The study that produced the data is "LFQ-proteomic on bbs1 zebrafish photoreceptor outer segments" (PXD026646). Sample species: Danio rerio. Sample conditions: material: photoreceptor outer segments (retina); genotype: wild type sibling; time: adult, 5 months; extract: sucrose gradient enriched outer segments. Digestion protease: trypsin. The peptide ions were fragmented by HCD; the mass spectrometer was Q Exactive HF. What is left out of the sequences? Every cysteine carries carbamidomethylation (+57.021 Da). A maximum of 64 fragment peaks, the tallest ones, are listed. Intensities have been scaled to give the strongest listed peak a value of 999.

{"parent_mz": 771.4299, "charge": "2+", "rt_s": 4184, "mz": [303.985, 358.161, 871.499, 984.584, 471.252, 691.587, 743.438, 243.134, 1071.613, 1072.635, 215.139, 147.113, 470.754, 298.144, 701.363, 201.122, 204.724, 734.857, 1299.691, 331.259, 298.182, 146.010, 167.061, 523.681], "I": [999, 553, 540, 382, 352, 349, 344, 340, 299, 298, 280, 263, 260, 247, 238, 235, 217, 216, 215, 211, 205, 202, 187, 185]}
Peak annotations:
147.113: y1 +K
743.438: y6
871.499: y7 +Q
984.584: y8 +I
1071.613: y9 +S
243.134: b2 +LE
358.161: b3 +D
215.139: a2
201.122: int. LS
Rank 1: LEDLSIQQNQLLK
Estimated confidence: 99%
Modifications: none
Elemental formula: C67H116N18O23
Theoretical neutral mass: 1540.8461 Da
From protein: Protein bassoon isoform X1 (bsna, A0AC58GCG4)
Residues: 1862-1874
Precursor neutral mass: 1540.845 Da